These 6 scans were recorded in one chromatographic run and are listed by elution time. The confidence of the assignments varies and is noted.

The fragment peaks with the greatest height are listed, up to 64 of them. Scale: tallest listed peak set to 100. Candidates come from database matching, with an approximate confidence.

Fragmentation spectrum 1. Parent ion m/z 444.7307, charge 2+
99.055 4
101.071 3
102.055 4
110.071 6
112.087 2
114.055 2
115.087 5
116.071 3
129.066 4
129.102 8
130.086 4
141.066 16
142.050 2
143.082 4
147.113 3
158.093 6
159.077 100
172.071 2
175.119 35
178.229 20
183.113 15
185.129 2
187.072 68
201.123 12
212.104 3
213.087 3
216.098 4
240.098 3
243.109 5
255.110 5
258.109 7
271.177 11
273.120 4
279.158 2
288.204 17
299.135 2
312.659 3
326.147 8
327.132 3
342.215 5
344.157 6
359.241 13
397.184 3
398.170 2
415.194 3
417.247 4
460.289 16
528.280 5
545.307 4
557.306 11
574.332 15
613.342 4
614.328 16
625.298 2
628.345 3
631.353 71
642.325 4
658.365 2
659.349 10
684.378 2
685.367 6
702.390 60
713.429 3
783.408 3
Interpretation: DAQASQLR
Probability correct: 0.55
Assignments: 101.071 [imm Q] | 112.087 [imm R-NH3] | 158.093 [y1-NH3] | 159.077 [a2] | 175.119 [y1] | 187.072 [b2] | 216.098 [int. SQ] | 271.177 [y2-NH3] | 279.158 [y5-NH3(2+)] | 288.204 [y2] | 415.194 [int. QASQ] | 557.306 [y5-NH3] | 574.332 [y5] | 684.378 [y6-H2O] | 685.367 [y6-NH3] | 702.390 [y6]

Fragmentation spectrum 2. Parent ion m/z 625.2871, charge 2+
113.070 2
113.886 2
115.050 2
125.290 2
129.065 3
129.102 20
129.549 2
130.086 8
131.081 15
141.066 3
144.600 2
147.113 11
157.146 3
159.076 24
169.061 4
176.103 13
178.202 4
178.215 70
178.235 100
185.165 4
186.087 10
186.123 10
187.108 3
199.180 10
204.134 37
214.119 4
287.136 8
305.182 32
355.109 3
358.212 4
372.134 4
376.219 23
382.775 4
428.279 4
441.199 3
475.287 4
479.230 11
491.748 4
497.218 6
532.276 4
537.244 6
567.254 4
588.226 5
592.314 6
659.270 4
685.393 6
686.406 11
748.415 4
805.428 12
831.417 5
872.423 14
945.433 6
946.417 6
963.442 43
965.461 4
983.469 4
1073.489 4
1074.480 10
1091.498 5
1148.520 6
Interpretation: no reliable match

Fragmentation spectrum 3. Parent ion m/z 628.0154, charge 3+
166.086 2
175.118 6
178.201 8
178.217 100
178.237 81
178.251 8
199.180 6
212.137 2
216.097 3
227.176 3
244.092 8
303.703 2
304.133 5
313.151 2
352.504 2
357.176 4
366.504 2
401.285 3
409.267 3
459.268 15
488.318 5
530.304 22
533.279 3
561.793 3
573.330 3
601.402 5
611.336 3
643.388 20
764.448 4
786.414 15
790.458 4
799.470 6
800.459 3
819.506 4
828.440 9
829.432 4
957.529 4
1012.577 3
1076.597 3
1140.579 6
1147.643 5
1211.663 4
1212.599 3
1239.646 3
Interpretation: no reliable match

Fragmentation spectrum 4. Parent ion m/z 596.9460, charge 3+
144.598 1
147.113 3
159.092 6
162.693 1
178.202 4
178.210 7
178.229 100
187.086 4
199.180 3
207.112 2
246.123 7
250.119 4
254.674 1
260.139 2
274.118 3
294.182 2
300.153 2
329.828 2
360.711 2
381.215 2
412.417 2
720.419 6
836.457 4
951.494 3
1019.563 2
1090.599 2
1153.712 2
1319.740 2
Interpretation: SWNYTWDGKEEVFK
Probability correct: 0.90
Assignments: 147.113 [y1] | 159.092 [imm W] | 246.123 [a2] | 274.118 [b2] | 294.182 [y2] | 381.215 [y6-H2O(2+)] | 836.457 [y7] | 951.494 [y8]

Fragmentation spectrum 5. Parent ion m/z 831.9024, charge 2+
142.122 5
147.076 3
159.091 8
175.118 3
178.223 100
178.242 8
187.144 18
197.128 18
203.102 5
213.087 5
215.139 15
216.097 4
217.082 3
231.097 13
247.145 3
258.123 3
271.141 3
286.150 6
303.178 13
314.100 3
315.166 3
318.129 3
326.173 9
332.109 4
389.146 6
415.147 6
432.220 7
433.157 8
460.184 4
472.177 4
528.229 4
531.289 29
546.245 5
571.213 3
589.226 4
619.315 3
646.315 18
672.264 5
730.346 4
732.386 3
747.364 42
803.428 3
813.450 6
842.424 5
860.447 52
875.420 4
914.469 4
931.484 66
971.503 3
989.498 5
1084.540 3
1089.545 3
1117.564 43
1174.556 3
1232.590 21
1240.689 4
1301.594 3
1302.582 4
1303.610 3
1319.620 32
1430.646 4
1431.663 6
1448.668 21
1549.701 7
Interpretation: no confident match

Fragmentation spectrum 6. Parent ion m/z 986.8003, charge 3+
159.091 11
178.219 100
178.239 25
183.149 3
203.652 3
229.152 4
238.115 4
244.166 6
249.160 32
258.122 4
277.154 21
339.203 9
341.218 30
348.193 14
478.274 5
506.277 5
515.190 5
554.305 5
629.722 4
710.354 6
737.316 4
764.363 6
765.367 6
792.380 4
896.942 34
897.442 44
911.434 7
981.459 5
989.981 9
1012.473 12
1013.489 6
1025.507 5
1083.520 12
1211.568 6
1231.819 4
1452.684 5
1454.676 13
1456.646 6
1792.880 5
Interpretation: not identified

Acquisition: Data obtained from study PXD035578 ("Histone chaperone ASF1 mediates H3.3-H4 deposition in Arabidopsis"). The biological material was derived from Arabidopsis thaliana. Conditions of this sample: strain: Col-0; method: IP-MS, 140 min gradient, Orbitrap. Protease used: trypsin. Acquired with HCD fragmentation.